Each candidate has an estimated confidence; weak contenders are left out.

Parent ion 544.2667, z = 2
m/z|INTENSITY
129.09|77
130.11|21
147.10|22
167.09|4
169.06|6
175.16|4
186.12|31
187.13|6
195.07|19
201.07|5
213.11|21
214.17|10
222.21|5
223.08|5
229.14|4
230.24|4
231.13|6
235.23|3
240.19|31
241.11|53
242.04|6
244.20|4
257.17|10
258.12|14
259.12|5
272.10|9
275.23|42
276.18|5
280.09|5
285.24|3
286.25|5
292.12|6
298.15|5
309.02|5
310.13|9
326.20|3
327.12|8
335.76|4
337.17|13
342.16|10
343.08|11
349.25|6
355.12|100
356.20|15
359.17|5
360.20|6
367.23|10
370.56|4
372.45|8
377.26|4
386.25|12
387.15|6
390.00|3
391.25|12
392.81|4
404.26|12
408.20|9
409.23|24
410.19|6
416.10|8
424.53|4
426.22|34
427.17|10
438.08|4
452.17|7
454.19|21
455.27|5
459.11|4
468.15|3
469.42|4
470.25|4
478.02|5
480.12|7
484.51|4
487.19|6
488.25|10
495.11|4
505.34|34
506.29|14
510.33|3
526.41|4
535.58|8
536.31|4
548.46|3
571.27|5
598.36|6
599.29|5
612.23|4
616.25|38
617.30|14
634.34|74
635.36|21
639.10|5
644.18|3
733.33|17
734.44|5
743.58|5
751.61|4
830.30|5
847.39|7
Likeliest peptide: [Ammonia-loss]-QENVETEKK
Confidence in the match: almost certain, 99%
Modified residues: ammonia loss on the N-terminus
Precursor mass error: -0.4 ppm
Share of listed intensity explained: 52%
Source protein: Kinesin heavy chain isoform 5C (Kif5c, P28738)
Species: Mus musculus
Peaks accounted for: 147.10: y1, 275.23: y2, 404.26: y3, 505.34: y4, 634.34: y5, 733.33: y6, 367.23: y6²⁺, 847.39: y7, 241.11: b2, 355.12: b3, 454.19: b4, 129.09: y1-H2O, 257.17: y2-H2O, 258.12: y2-NH3, 386.25: y3-H2O, 488.25: y4-NH3, 223.08: b2-H2O, 337.17: b3-H2O, 213.11: a2, 327.12: a3, 356.20: b3 M+1, 455.27: b4 M+1, 506.29: y4 M+1, 635.36: y5 M+1, 734.44: y6 M+1

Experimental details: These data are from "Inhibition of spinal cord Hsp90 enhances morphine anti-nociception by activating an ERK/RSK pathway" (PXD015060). The sample was taken from Mus musculus. Conditions of this sample: material: spinal cord lysate; extract: SDS-PAGE gel slice, in-gel trypsin digest. Note that the instrument was Orbitrap Fusion Lumos. Fragment tolerance: 0.5 m/z.